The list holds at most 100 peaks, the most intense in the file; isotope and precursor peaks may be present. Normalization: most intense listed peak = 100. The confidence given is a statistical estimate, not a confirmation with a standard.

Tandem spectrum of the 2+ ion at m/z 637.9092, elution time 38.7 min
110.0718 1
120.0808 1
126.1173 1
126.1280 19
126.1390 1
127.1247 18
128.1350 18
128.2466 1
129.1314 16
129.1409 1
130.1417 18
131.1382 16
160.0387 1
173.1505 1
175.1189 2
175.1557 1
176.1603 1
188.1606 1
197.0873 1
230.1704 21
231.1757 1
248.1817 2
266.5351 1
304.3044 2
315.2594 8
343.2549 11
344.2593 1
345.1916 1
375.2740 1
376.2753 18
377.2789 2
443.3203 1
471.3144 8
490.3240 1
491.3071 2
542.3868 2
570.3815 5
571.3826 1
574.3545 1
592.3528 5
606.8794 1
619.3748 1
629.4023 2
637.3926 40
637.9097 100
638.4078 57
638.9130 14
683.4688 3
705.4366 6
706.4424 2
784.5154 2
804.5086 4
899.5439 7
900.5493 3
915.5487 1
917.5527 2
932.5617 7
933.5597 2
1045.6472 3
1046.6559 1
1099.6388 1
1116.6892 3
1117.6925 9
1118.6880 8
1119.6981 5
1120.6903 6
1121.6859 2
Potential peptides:
- [TMT6plex]-IQVLTDK[TMT6plex] 0.70
- [TMT6plex]-LQVLTDK[TMT6plex] 0.25
The I/L forms fit the peaks equally well.
Annotated peaks for the first candidate:
126.1173 → reporter ion
126.1280 → reporter ion
127.1247 → reporter ion
128.1350 → reporter ion
129.1314 → reporter ion
129.1409 → reporter ion
130.1417 → reporter ion
131.1382 → reporter ion
230.1704 → intact tag
231.1757 → intact tag iso1
315.2594 → a1
343.2549 → b1
344.2593 → b1 iso1
376.2753 → y1
377.2789 → y1 iso1
443.3203 → a2
471.3144 → b2
491.3071 → y2
542.3868 → a3
570.3815 → b3
571.3826 → b3 iso1
592.3528 → y3
629.4023 → precursor-NH3²⁺
637.9097 → precursor²⁺
638.4078 → precursor²⁺ iso1
638.9130 → precursor²⁺ iso2
683.4688 → b4
705.4366 → y4
706.4424 → y4 iso1
784.5154 → b5
804.5086 → y5
899.5439 → b6
900.5493 → b6 iso1
932.5617 → y6
933.5597 → y6 iso1

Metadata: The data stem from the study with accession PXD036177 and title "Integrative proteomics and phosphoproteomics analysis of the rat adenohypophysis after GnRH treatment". The sample was obtained from Rattus norvegicus. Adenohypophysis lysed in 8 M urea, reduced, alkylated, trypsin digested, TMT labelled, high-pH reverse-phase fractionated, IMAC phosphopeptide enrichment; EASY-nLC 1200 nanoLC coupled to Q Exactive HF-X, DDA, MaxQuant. The peptides come from proteins digested with trypsin. Fragmented by HCD.